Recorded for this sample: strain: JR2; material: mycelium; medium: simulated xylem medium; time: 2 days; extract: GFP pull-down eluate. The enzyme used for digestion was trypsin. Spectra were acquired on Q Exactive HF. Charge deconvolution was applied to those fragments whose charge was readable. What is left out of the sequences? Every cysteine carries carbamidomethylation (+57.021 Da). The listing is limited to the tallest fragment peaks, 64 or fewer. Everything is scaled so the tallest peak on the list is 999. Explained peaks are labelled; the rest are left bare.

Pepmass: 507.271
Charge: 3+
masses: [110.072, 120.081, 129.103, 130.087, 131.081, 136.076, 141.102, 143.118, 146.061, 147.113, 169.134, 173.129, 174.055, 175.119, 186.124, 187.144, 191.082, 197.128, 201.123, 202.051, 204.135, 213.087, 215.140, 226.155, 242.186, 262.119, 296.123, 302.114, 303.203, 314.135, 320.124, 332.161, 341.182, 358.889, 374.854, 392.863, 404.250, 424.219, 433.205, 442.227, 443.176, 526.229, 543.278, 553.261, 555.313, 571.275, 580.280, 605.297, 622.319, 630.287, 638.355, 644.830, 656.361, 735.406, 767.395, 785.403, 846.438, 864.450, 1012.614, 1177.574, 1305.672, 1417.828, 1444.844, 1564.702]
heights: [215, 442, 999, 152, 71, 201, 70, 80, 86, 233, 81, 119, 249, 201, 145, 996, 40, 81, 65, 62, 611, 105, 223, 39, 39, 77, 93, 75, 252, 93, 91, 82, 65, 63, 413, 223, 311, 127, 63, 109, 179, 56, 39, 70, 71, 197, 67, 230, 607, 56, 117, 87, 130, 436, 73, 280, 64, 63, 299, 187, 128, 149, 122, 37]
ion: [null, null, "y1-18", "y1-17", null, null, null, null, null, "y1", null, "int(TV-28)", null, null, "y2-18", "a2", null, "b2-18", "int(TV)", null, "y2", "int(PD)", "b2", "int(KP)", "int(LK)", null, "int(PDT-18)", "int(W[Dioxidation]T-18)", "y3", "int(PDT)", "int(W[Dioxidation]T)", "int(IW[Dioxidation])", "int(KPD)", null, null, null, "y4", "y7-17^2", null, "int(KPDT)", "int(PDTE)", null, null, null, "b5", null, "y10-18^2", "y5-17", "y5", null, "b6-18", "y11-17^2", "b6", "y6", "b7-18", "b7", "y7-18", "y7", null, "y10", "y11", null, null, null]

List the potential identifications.
TLKPDTEIW[Dioxidation]TVGK (confidence 90%)